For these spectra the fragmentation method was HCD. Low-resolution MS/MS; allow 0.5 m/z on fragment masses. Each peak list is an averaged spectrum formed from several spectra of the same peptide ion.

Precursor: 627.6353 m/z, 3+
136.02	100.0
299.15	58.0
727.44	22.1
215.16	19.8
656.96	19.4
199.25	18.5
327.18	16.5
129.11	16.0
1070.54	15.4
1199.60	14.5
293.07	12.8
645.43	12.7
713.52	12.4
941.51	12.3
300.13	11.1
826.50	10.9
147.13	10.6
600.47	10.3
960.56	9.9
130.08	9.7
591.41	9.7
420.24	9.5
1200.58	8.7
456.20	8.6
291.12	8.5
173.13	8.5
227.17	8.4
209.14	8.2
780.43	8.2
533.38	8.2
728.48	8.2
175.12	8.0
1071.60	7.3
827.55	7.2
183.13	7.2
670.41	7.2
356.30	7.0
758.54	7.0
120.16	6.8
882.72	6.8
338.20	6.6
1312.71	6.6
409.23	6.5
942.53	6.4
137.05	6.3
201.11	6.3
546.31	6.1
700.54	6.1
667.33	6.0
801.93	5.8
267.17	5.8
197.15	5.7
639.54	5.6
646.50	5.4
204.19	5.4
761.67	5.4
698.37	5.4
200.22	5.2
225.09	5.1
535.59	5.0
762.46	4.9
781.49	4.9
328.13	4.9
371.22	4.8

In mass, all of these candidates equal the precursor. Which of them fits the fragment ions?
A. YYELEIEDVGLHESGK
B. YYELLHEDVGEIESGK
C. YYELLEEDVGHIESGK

(C)
Ion types: b and y; matched: 16 for A, 14 for B and 19 for C.

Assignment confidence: confident
Interpreted peaks: 136.02 = imm. Y, 299.15 = a2, 727.44 = y7, 656.96 = y12++, 327.18 = b2, 129.11 = y1-H2O, 1070.54 = y10, 1199.60 = y11, 713.52 = y13++, 941.51 = y9, 826.50 = y8, 147.13 = y1, 600.47 = y11++, 591.41 = y11-H2O++, 420.24 = y4, 1200.58 = y11 iso1, 456.20 = b3, 291.12 = y3, 533.38 = y5, 728.48 = y7 iso1, 1071.60 = y10 iso1, 827.55 = y8 iso1, 670.41 = y6, 1312.71 = y12, 942.53 = y9 iso1, 267.17 = y5++, 204.19 = y2